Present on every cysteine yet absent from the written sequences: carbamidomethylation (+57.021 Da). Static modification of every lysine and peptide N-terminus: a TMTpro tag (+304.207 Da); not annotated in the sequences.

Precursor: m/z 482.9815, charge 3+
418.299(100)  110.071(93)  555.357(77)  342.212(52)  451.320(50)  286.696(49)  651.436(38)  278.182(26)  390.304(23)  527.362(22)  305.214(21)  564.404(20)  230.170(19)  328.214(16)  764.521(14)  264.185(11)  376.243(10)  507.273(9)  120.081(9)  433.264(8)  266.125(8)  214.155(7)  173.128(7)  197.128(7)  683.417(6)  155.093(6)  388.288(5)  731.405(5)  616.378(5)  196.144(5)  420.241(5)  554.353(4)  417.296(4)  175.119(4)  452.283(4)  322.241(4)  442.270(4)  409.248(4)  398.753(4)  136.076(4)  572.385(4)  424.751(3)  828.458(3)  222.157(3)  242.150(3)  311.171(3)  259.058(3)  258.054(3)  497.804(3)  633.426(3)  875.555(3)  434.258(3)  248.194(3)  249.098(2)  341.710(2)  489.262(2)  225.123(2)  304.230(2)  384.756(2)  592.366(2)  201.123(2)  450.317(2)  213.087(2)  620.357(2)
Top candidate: LHQLSLK
Confidence: fair
Other possibilities: IHQLSIK [speculative]
Observed mass: 1445.923 Da
Fragment ions (best match): 451.32 is y1 | 564.40 is y2 | 651.44 is y3 | 764.52 is y4 | 418.30 is b1 | 555.36 is b2 | 278.18 is b2 2+ | 683.42 is b3 | 342.21 is b3 2+ | 398.75 is b4 2+ | 442.27 is b5 2+ | 633.43 is y3-H2O | 875.56 is y5-NH3 | 433.26 is b5-H2O 2+ | 390.30 is a1 | 527.36 is a2 | 173.13 is internal LS-CO | 201.12 is internal LS | 214.16 is internal QL-CO | 242.15 is internal QL | 266.13 is internal HQ | 110.07 is Imm-H | 305.21 is whole tag

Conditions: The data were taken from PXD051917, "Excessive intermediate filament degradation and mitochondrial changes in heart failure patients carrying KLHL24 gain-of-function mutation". The sample was taken from Homo sapiens. The protein sample was treated with trypsin for digestion. Precursors were fragmented using HCD; instrument: Orbitrap Exploris 480.